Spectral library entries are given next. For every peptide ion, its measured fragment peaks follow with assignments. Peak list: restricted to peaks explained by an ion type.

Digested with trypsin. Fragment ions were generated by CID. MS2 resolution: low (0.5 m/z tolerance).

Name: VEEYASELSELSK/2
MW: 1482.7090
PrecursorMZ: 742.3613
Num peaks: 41
229.13 9 b2
347.33 13 y3
358.17 21 b3
458.26 5 y4-H2O
476.26 24 y4
521.24 11 b4
563.38 58 y5
564.45 11 y5 isotope
574.30 7 b5-H2O
592.27 28 b5
628.52 13 y11 2+
661.40 6 b6-H2O
676.53 33 y6
677.44 7 y6 isotope
679.31 8 b6
787.44 5 y7-H2O
805.50 34 y7
806.54 6 y7 isotope
808.45 17 b7
809.45 7 b7 isotope
874.51 13 y8-H2O
892.53 100 y8
893.54 36 y8 isotope
921.59 22 b8
922.50 5 b8 isotope
963.56 76 y9
964.66 17 y9 isotope
990.60 10 b9-H2O
1008.62 14 b9
1009.59 6 b9 isotope
1108.70 5 y10-H2O
1119.59 8 b10-H2O
1126.61 46 y10
1127.62 14 y10 isotope
1137.60 7 b10
1237.73 7 y11-H2O
1250.66 14 b11
1251.65 9 b11 isotope
1255.63 58 y11
1256.73 20 y11 isotope
1337.80 7 b12
Reliability: 0.99

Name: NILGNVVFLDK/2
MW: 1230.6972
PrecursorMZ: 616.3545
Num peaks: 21
200.09 16 a2
228.07 12 b2
262.19 3 y2
341.25 12 b3
375.25 3 y3
503.05 8 y9 2+
522.35 16 y4
559.49 11 y10 2+
594.36 6 b6-NH3
595.42 3 b6-NH3 isotope
603.49 2 y5-H2O
621.42 2 y5
710.48 6 b7
834.57 6 y7
857.45 3 b8
891.57 47 y8
892.58 17 y8 isotope
953.69 4 b9-NH3
970.72 4 b9
1004.67 100 y9
1005.66 37 y9 isotope
Reliability: 0.99

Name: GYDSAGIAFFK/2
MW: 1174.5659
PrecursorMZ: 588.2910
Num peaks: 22
193.18 15 a2
294.19 16 y2
336.07 9 b3
441.31 22 y3
494.21 31 b5
512.35 43 y4
513.33 15 y4 isotope
551.25 13 b6
579.14 100 parent-H2O 2+
625.45 20 y5
646.35 11 b7-H2O
664.33 22 b7
682.44 77 y6
683.53 18 y6 isotope
717.39 8 b8-H2O
753.54 18 y7
754.41 7 y7 isotope
840.45 19 y8
841.60 11 y8 isotope
864.47 7 b9-H2O
955.47 31 y9
956.55 15 y9 isotope
Reliability: 0.99